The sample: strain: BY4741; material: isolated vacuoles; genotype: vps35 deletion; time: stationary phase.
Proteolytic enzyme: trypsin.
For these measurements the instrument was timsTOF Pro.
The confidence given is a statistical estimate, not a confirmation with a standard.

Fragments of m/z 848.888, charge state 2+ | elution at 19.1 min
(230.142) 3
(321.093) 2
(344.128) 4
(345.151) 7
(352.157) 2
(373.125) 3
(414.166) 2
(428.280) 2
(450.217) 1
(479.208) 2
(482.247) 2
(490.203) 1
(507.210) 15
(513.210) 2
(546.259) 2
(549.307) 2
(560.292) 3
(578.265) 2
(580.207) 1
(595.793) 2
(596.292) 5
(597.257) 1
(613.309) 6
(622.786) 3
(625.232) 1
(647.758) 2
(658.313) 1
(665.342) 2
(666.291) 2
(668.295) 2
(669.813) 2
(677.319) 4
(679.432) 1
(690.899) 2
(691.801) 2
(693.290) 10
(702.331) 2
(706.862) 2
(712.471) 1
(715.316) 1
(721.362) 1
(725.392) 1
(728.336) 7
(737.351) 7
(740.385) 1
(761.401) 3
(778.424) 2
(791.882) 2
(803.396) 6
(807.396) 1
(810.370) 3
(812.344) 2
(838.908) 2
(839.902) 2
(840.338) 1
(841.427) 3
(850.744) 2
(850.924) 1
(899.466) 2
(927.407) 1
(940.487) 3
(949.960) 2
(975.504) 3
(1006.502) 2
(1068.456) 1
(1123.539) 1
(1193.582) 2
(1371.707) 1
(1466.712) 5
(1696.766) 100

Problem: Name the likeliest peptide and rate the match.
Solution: DDIYWYLDYM[+15.9949]KR
Assignment confidence: almost certain, 99%

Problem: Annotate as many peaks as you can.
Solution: 613.309 -> y4, 728.336 -> y5, 841.427 -> y6, 595.793 -> y8²⁺, 677.319 -> y9²⁺, 1466.712 -> y10, 507.210 -> b4, 693.290 -> b5, 596.292 -> y4-NH3, 940.487 -> y7-CH4SO, 1696.766 -> p

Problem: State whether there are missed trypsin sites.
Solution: Yes, 1: after K11.

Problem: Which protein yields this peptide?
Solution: Meiotic sister chromatid recombination protein 1 (MSC1, Q03104), residues 282 to 293.